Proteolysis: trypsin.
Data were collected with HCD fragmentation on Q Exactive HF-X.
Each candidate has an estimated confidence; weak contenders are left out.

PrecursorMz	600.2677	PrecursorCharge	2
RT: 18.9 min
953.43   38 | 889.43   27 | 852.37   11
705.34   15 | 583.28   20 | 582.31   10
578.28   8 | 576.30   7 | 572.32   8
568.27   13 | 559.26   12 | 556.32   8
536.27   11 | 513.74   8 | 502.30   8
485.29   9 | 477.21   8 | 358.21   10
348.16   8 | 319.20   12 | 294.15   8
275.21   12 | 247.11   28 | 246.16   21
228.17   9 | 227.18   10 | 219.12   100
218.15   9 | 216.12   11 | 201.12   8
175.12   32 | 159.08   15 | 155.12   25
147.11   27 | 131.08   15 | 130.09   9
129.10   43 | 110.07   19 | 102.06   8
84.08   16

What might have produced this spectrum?
1. M(ox)VTM(ox)EEQTAK (prob. 0.99)

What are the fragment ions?
immonium K-NH3	84.08
immonium E	102.06
y1-H2O	129.10
y1-NH3	130.09
y1	147.11
y2-NH3	201.12
y2	218.15
a2	219.12
b2	247.11
y3	319.20
b3	348.16
y8++	477.21
y5	576.30
y6	705.34
y7	852.37
y8-CH4SO	889.43
y8	953.43

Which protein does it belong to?
Malate dehydrogenase (Esi_0061_0051, D8LQY1), residues 109 to 118.

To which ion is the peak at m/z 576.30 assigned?
The peak at m/z 576.30 comes from y5, that is, the last 5 residues (EQTAK), charge 1+.

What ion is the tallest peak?
m/z 219.12 is labelled a2, which refers to the first 2 residues (MV), charge 1+, minus CO.

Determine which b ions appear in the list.
b2 and b3.